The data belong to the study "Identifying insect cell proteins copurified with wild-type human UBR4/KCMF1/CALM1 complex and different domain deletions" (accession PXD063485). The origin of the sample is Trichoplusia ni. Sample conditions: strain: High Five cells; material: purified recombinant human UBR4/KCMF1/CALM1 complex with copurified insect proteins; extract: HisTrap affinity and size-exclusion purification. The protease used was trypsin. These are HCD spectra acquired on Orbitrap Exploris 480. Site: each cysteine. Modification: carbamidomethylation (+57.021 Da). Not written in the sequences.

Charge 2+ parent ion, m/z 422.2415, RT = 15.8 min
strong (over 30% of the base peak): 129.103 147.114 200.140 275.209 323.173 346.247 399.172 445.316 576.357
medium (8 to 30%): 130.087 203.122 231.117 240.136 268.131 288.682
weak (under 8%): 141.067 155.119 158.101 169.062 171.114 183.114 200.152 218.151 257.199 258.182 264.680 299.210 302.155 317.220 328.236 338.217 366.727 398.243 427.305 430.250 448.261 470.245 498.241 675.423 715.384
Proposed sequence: (-18.01)-EGVMVAKK
ID confidence: high
Error: +0.0 ppm
Matched intensity: 87%
Bond coverage: 7 of 7
From protein: 40S ribosomal protein S10 (LOC113508227, A0A7E5X3M5)
Protein's organism: Trichoplusia ni
Precursor neutral mass: 842.468 Da
Peak labels: 129.103 y(1)-18, 130.087 y(1)-17, 141.067 a(2), 147.114 y(1), 169.062 b(2), 171.114 int. VA, 200.140 int. AK, 203.122 int. VM-28, 231.117 int. VM, 240.136 a(3), 257.199 y(2)-18, 258.182 y(2)-17, 268.131 b(3), 275.209 y(2), 288.682 y(5)^2, 299.210 int. VAK, 302.155 int. MVA, 328.236 y(3)-18, 338.217 y(6)^2, 346.247 y(3), 366.727 y(7)^2, 399.172 b(4), 427.305 y(4)-18, 430.250 int. MVAK, 445.316 y(4), 470.245 a(5), 498.241 b(5), 576.357 y(5), 675.423 y(6)